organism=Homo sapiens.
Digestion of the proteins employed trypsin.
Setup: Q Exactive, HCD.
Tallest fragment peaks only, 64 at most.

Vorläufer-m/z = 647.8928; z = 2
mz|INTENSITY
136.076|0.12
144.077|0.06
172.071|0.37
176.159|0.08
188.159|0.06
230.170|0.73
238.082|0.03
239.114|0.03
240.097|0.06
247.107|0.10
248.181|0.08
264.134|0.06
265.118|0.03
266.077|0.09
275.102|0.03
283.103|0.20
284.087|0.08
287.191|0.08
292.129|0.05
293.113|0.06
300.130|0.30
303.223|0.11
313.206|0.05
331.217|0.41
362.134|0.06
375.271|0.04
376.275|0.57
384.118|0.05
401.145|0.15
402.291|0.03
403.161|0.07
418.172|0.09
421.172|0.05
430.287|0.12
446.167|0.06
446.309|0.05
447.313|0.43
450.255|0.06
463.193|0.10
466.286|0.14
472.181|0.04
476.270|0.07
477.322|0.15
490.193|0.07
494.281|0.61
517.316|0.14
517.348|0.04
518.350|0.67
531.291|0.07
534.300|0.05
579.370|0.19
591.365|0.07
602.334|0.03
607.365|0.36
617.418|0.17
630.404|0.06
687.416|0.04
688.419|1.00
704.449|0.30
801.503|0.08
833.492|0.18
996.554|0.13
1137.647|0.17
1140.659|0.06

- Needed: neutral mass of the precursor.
  First m/z − 1.00728, then × 2: 1293.771 Da.

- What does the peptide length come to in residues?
  Its length is 7 residues.

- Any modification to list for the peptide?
  Yes. The peptide carries the following: a TMT 6/10/11-plex tag on the N-terminus and a TMT 6/10/11-plex tag on K7.

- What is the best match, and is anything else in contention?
  (tmt)-TYIPNTK(tmt) (prob. 0.99)

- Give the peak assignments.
  376.28 -> y1, 477.32 -> y2, 591.37 -> y3, 688.42 -> y4, 801.50 -> y5, 331.22 -> b1, 494.28 -> b2, 607.37 -> b3, 476.27 -> b2-H2O, 303.22 -> a1, 466.29 -> a2, 579.37 -> a3, 136.08 -> imm Y, 230.17 -> cleaved tag